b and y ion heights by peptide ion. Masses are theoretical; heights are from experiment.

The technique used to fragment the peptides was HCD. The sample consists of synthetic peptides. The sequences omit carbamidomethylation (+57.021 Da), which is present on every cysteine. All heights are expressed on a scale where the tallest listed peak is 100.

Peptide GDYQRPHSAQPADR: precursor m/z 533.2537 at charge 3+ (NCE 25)
175.1190	24	y1
229.6215	14	y4^2
427.6988	42	b7^2
458.2358	88	y4
471.2148	27	b8^2
489.7412	14	y9^2
506.7334	29	b9^2
567.7917	26	y10^2
570.7627	100	b10^2
586.2944	20	y5
620.2787	10	b5
631.8210	33	y11^2
657.3315	42	y6
712.3211	35	b13^2
713.3527	62	y12^2
744.3635	32	y7

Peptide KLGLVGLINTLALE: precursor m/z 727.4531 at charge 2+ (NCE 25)
148.0604	27	y1
242.1863	3	b2
261.1445	100	y2
299.2078	1	b3
332.1816	20	y3
412.2918	12	b4
445.2657	5	y4
454.8000	1	b9^2
505.3239	27	b10^2
511.3603	15	b5
546.3134	3	y5
561.8659	23	b11^2
568.3817	4	b6
597.3845	49	b12^2
653.9265	10	b13^2
660.3563	3	y6
681.4658	13	b7
773.4404	3	y7
794.5499	13	b8
886.5244	1	y8
908.5928	5	b9
943.5459	2	y9
1009.6404	14	b10
1042.6143	1	y10
1122.7245	25	b11
1193.7616	69	b12
1212.7198	1	y12
1306.8457	4	b13

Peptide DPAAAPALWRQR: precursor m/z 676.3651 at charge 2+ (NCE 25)
175.1190	1	y1
284.1241	1	b3
355.1612	1	b4
426.1983	1	b5
463.7696	1	y7^2
499.2881	1	y8^2
534.8067	1	y9^2
570.3253	1	y10^2
618.8516	100	y11^2
645.3580	1	y4
926.5319	1	y7
997.5690	1	y8
1177.6113	1	b11

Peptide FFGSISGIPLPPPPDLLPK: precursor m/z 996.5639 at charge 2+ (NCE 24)
244.1656	5	y2
295.1441	1	b2
352.1656	1	b3
357.2496	1	y3
439.1976	3	b4
470.3337	1	y4
487.2895	3	y9^2
552.2817	4	b5
592.3579	1	y11^2
639.3137	1	b6
682.4134	1	y6
696.3351	8	b7
779.4662	2	y7
809.4192	18	b8
876.5189	4	y8
906.4720	2	b9
973.5717	40	y9
1019.5560	7	b10
1086.6558	2	y10
1116.6088	1	b11
1183.7085	100	y11
1213.6616	1	b12
1296.7926	3	y12
1353.8141	4	y13
1440.8461	6	y14
1748.9622	1	b17

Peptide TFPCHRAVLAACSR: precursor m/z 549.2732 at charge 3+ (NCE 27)
175.1190	3	y1
247.1130	1	y4^2
249.1234	7	b2
485.2398	1	b8^2
493.2188	1	y4
541.7819	2	b9^2
564.2559	4	y5
570.8064	5	y10^2
650.8217	6	y11^2
677.3399	4	y6
699.3481	100	y12^2

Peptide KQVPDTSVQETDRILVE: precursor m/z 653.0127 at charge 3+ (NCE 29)
148.0604	100	y1
247.1288	29	y2
257.1608	6	b2
356.2292	25	b3
742.8706	15	b13^2
756.3887	17	b7
799.4127	28	b14^2
845.4727	14	y7
855.4570	18	b8
855.9547	62	b15^2
905.4889	32	b16^2
974.5153	11	y8
983.5156	7	b9
1102.5739	10	y9

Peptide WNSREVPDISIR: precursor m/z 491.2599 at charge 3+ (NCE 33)
175.1190	15	y1
244.6632	1	y4^2
288.2030	4	y2
301.1295	2	b2
337.1562	4	b5^2
350.7030	43	y6^2
375.2350	30	y3
386.6905	1	b6^2
435.2169	1	b7^2
488.3191	61	y4
542.8091	2	y9^2
544.2626	3	b4
586.3251	36	y10^2
603.3461	40	y5
643.3466	100	y11^2
649.3304	1	b11^2
673.3052	20	b5
700.3988	68	y6
772.3737	21	b6
928.5098	2	y8
984.4534	7	b8

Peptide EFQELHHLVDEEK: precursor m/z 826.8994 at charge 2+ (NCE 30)
147.1128	48	y1
276.1554	38	y2
405.1980	33	y3
503.7513	10	y8^2
520.2249	75	y4
534.2195	33	b4
560.2933	8	y9^2
619.2933	49	y5
624.8040	17	b10^2
624.8146	17	y10^2
647.3035	17	b5
688.8439	8	y11^2
689.3253	32	b11^2
732.3774	49	y6
753.8466	20	b12^2
762.3781	16	y12^2
784.3624	43	b6
869.4363	100	y7
921.4213	28	b7
1006.4952	91	y8
1034.5054	31	b8
1119.5793	35	y9
1133.5739	25	b9
1248.6007	55	b10
1248.6219	55	y10
1377.6433	24	b11
1506.6859	7	b12

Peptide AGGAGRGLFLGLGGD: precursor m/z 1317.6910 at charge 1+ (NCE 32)
186.0873	11	b3
248.0877	12	y3
314.1459	10	b5
361.1718	6	y4
418.1932	10	y5
470.2470	100	b6
527.2685	20	b7
531.2773	19	y6
640.3525	24	b8
678.3457	21	y7
787.4210	22	b9
848.4512	7	y9
900.5050	25	b10
957.5265	17	b11
1061.5739	15	y11
1070.6106	13	b12
1127.6320	8	b13
1132.6110	8	y12
1184.6534	60	b14
1189.6324	24	y13
1246.6538	8	y14

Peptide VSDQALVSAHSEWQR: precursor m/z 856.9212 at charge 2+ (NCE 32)
175.1190	7	y1
187.1077	8	b2
302.1347	4	b3
303.1775	4	y2
430.1932	9	b4
457.2174	1	y7^2
489.2568	10	y3
500.7334	6	y8^2
501.2303	21	b5
550.2676	7	y9^2
606.8096	8	y10^2
614.3144	14	b6
618.2994	5	y4
642.3282	6	y11^2
705.3315	21	y5
706.3575	7	y12^2
763.8710	5	y13^2
807.3870	9	y14^2
842.3904	29	y6
913.4275	24	y7
1000.4595	100	y8
1099.5280	64	y9
1212.6119	45	y10
1283.6492	22	y11
1410.6648	2	b13
1526.7346	2	y13